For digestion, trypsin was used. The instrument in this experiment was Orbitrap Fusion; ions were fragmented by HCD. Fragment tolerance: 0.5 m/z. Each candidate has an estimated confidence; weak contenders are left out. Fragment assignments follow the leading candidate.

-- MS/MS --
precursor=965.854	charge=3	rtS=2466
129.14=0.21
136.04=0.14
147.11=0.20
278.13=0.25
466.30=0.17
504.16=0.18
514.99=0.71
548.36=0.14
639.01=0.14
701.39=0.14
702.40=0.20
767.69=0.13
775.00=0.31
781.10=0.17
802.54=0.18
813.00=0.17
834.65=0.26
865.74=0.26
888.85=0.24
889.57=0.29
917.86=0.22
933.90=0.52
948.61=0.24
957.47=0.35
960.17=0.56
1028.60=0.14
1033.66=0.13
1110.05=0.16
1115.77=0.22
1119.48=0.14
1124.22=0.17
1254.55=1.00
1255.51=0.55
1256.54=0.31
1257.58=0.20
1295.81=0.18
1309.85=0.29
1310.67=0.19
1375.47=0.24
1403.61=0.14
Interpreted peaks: {"y1 +K": 147.11, "y2 +M": 278.13, "y11": 1119.48, "b9": 1028.60, "b9++": 514.99, "b14++": 767.69, "b17++ +AGD": 888.85, "b18++ +G": 917.86, "b22++": 1124.22, "b26++": 1309.85, "b27++ +M": 1375.47, "y1-H2O": 129.14, "p-H2O+++": 960.17}
Rank 1: TTIVSVRRN[+0.9840]GHVVIAGDGQATLGNTVMK (prob. 0.55)
Measured neutral mass: 2894.540 Da